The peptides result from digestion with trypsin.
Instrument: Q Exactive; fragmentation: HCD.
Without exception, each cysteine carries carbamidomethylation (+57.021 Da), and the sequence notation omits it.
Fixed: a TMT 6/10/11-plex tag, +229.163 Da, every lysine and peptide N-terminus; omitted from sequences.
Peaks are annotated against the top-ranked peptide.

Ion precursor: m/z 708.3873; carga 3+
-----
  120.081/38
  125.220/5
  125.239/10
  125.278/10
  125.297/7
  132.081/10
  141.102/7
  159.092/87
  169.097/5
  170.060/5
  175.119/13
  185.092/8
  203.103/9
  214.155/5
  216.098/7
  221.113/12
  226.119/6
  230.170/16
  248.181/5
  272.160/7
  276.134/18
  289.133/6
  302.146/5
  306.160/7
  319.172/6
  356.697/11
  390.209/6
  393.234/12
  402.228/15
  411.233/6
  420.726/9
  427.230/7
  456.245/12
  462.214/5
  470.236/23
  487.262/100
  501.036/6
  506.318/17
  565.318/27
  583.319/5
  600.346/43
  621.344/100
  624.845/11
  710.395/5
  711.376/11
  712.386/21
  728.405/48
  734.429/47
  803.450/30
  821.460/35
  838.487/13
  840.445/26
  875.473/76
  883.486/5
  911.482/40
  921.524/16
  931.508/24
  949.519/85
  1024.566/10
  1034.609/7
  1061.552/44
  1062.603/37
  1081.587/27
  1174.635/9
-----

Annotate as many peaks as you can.
- 120.08: immonium F
- 141.10: int PA-CO
- 159.09: immonium W
- 169.10: int PA
- 175.12: y_1
- 216.10: int SQ
- 226.12: int PAG
- 230.17: cleaved tag
- 276.13: int FQ
- 302.15: y_3-NH3
- 319.17: y_3
- 390.21: y_4
- 393.23: b_1
- 462.21: int WFQ
- 470.24: y_5-NH3
- 487.26: y_5
- 506.32: b_2
- 583.32: y_6-NH3
- 600.35: y_6
- 621.34: b_3
- 710.40: y_7-H2O
- 711.38: y_7-NH3
- 728.41: y_7
- 734.43: b_4
- 803.45: b_5-H2O
- 821.46: b_5
- 875.47: y_8
- 921.52: a_6
- 931.51: b_6-H2O
- 949.52: b_6
- 1034.61: a_7
- 1061.55: y_9
- 1062.60: b_7
- 1174.64: y_10

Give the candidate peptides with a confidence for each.
  YLDLSQLWFQLPAGSR 99%

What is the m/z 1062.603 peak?
The peak at m/z 1062.603 is assigned to b_7, which represents the first 7 residues (YLDLSQL), charge 1+.

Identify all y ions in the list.
y1, y3, y4, y5, y6, y7, y8, y9 and y10.